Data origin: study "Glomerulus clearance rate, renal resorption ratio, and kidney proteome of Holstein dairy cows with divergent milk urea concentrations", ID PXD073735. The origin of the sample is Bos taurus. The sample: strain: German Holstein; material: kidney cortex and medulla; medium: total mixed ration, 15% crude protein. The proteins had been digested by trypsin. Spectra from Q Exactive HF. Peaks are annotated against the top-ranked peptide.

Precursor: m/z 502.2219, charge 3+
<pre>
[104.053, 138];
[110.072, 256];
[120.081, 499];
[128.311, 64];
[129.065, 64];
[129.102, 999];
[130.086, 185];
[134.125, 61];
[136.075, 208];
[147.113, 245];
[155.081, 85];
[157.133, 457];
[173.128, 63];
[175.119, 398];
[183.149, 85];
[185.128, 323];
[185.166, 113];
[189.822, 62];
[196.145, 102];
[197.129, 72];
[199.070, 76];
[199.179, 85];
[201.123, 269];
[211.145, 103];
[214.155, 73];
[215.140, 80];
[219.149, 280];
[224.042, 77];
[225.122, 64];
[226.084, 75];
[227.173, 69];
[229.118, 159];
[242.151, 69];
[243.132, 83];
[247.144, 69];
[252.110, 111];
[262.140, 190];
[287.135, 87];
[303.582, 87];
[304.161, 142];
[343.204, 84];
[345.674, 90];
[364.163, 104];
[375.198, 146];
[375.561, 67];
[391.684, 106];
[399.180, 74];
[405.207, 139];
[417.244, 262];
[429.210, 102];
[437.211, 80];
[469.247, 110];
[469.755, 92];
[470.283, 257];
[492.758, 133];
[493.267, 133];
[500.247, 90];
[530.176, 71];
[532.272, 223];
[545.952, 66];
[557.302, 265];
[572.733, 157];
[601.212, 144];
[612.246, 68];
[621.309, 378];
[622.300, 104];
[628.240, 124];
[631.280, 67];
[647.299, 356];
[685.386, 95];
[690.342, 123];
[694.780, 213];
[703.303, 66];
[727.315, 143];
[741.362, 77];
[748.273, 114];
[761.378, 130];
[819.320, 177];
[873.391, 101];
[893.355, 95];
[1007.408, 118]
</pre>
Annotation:
imm. M 104.05
imm. H 110.07
imm. F 120.08
y1 175.12
a2 219.15
b2 247.14
y2-NH3 287.14
y2 304.16
b6^2 364.16
y3 417.24
y4 532.27
y9^2 572.73
y5 647.30
y11-NH3^2 694.78
b6 727.32
y8 1007.41
Top candidate: VFNHNDMDDLER
Match confidence: 0.99
Theoretical neutral mass: 1503.6412 Da
Share of listed intensity explained: 28%
Cleavages seen: 9 of 11
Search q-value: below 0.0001
Order not fixed by the main ion series: V1-F2, N5-D6